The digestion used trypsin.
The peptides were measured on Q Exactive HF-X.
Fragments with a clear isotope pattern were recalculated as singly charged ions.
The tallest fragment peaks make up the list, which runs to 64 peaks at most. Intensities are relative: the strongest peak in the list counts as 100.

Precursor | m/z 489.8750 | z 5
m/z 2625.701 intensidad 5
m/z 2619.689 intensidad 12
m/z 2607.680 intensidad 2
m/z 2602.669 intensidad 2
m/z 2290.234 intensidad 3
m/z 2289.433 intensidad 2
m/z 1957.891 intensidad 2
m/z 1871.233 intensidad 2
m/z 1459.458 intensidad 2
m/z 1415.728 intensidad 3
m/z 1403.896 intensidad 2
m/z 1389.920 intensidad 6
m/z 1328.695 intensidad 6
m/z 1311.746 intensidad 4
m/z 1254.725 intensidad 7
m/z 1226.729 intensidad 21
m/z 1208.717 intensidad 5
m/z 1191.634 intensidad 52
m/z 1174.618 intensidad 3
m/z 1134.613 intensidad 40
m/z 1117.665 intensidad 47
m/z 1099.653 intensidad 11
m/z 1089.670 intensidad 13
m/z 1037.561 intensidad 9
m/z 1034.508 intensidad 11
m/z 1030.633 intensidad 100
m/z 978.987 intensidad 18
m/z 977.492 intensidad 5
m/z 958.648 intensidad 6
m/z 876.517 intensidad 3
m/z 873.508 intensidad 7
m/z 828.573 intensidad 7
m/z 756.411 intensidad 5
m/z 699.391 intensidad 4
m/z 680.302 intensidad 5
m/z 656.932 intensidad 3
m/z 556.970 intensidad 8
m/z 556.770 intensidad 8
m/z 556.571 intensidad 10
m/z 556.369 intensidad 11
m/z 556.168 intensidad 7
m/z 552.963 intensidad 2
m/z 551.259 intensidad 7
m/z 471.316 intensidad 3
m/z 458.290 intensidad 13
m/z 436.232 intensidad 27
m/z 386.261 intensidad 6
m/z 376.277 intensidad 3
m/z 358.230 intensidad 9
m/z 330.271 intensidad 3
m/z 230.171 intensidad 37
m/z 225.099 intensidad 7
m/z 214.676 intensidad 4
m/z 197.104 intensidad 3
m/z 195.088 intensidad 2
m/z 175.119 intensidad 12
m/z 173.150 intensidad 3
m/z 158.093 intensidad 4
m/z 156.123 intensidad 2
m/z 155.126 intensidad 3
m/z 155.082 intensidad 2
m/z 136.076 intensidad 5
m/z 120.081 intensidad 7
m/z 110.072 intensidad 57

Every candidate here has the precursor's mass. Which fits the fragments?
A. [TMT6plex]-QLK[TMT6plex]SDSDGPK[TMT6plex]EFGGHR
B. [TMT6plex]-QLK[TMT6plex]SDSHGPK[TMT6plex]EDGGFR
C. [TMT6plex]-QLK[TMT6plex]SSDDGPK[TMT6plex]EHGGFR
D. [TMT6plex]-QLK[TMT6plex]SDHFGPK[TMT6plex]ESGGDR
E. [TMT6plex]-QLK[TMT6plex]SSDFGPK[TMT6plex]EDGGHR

Candidate B: [TMT6plex]-QLK[TMT6plex]SDSHGPK[TMT6plex]EDGGFR. Matched b and y ions: 8 for A, 16 for B, 7 for C, 6 for D and 6 for E.

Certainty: very strong
Explained peaks: imm. H (110.072), imm. F (120.081), internal GP (155.082), y1-NH3 (158.093), y1 (175.119), internal HG (195.088), internal SH-CO (197.104), internal SH (225.099), intact tag (230.171), b1 (358.230), y4 (436.232), b2 (471.316), y5 (551.259), y6 (680.302), internal PK[TMT6plex]ED (699.391), internal PK[TMT6plex]EDG (756.411), b3 (828.573), b5 (1030.633), y7 (1037.561), a6 (1089.670), b6-H2O (1099.653), b6 (1117.665), y8 (1134.613), y9-NH3 (1174.618), y9 (1191.634), a7 (1226.729), b7 (1254.725), b8 (1311.746), y10 (1328.695), y11 (1415.728)